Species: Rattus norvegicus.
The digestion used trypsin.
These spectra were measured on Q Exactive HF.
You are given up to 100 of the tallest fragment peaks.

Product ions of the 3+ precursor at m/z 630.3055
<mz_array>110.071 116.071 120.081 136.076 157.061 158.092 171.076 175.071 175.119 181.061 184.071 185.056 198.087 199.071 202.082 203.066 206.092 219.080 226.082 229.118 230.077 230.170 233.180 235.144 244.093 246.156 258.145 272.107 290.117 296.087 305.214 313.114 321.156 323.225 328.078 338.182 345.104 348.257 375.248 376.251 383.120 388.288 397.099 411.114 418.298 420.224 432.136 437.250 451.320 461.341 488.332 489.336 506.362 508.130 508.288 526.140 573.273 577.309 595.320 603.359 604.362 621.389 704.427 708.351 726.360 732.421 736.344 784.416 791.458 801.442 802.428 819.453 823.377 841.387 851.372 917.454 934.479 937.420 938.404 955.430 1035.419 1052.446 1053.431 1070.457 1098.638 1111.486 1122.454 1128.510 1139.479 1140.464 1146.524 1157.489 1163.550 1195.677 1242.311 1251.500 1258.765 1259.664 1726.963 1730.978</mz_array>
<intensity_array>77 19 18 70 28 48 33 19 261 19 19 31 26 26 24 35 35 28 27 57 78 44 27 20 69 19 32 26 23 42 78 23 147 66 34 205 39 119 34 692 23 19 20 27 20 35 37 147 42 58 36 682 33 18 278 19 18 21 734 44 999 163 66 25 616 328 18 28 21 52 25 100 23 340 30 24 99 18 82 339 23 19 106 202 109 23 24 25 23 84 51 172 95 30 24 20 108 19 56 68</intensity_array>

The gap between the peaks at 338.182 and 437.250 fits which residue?
Here the gap is 99.068, a match for valine (V) with its residue mass of 99.068.

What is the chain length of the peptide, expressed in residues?
14 amino acid residues.

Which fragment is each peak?
136.076 -> imm. Y, 158.092 -> y1-NH3+, 175.071 -> internal SD-CO, 175.119 -> y1+, 185.056 -> internal SD-H2O, 202.082 -> internal DN-CO, 203.066 -> internal SD, 219.080 -> internal MS, 229.118 -> internal LD, 230.077 -> internal DN, 244.093 -> internal DQ, 258.145 -> internal SAV, 272.107 -> internal MSA-H2O, 290.117 -> internal MSA, 305.214 -> cleaved tag, 321.156 -> y2-NH3+, 338.182 -> y2+, 345.104 -> internal DND, 348.257 -> a1+, 376.251 -> b1+, 420.224 -> y3-NH3+, 432.136 -> internal SDND, 437.250 -> y3+, 461.341 -> a2+, 489.336 -> b2+, 508.288 -> y4+, 577.309 -> y5-H2O+, 595.320 -> y5+, 604.362 -> b3+, 704.427 -> a4+, 708.351 -> y6-H2O+, 726.360 -> y6+, 732.421 -> b4+, 791.458 -> a5+, 801.442 -> b5-H2O+, 802.428 -> b5-NH3+, 819.453 -> b5+, 823.377 -> y7-H2O+, 841.387 -> y7+, 917.454 -> b6-NH3+, 934.479 -> b6+, 937.420 -> y8-H2O+, 938.404 -> y8-NH3+, 955.430 -> y8+, 1052.446 -> y9-H2O+, 1053.431 -> y9-NH3+, 1070.457 -> y9+, 1139.479 -> y10-H2O+, 1140.464 -> y10-NH3+, 1146.524 -> b8-NH3+, 1157.489 -> y10+, 1163.550 -> b8+

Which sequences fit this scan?
(+304.21)-ALDQSDNDMSAVYR
Posterior probability: 99%

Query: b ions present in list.
b1, b2, b3, b4, b5, b6 and b8.